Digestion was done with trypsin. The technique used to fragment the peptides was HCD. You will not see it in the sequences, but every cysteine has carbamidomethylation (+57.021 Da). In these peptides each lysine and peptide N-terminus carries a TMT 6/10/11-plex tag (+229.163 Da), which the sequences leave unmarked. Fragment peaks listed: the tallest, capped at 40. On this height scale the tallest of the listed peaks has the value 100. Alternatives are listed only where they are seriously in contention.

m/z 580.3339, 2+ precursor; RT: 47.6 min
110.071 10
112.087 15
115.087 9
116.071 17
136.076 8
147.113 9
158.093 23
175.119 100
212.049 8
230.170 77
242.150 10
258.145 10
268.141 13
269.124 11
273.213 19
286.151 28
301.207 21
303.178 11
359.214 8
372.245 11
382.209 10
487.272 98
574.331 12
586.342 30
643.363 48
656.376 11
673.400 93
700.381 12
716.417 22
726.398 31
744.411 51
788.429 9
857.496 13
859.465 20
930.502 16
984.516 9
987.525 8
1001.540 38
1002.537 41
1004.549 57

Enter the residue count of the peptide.
Length: 9 residues.

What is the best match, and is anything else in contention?
AADVGTLQR
ID confidence: confident, 99%

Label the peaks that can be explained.
y(1) (175.12), y(2) (303.18), y(5) (574.33), y(6) (673.40), y(7) (788.43), y(8) (859.47), b(1) (301.21), b(2) (372.25), b(3) (487.27), b(4) (586.34), b(5) (643.36), b(6) (744.41), b(7) (857.50), y(1)-NH3 (158.09), y(2)-NH3 (286.15), y(6)-NH3 (656.38), b(6)-H2O (726.40), a(1) (273.21), a(6) (716.42), int(LQ) (242.15), int(VGT) (258.15), imm. R-NH3 (112.09), intact tag (230.17)

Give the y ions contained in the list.
y1, y2, y5, y6, y7 and y8.

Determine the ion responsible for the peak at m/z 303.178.
The annotation at m/z 303.178 is y(2), which stands for the last 2 residues (QR), charge 1+.